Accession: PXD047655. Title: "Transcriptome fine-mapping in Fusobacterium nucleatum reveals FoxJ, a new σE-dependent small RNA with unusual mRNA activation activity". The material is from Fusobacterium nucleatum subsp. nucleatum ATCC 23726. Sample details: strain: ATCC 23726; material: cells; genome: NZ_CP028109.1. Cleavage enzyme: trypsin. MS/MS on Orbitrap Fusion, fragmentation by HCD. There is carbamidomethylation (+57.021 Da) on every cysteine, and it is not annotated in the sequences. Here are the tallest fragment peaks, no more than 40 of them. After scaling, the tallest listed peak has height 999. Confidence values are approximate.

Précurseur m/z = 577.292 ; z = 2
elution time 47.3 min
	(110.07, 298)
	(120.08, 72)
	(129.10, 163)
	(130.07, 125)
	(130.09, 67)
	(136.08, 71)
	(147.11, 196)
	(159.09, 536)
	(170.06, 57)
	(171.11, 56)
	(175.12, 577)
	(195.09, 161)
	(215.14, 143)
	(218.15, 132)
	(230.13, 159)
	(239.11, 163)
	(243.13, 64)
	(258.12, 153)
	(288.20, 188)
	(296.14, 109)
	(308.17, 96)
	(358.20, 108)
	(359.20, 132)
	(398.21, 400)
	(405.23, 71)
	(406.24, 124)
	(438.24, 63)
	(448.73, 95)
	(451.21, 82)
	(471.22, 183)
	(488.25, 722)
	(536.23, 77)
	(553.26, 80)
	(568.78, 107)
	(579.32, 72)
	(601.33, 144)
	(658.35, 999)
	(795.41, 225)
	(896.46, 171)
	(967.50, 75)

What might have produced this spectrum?
1) WATHGIPTDR	99%

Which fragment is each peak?
y1 175.12; y4 488.25; y5 601.33; y6 658.35; y7 795.41; y7(2+) 398.21; y8 896.46; y8(2+) 448.73; y9 967.50; b2 258.12; b5 553.26; y4-NH3 471.22; a2 230.13; p-NH3(2+) 568.78; GI internal 171.11; HG internal 195.09; TH internal 239.11; THG internal 296.14; HGI internal 308.17; immonium H 110.07; immonium W 159.09

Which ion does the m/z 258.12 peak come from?
Peak m/z 258.12 -> b2: the first 2 residues (WA), charge 1+.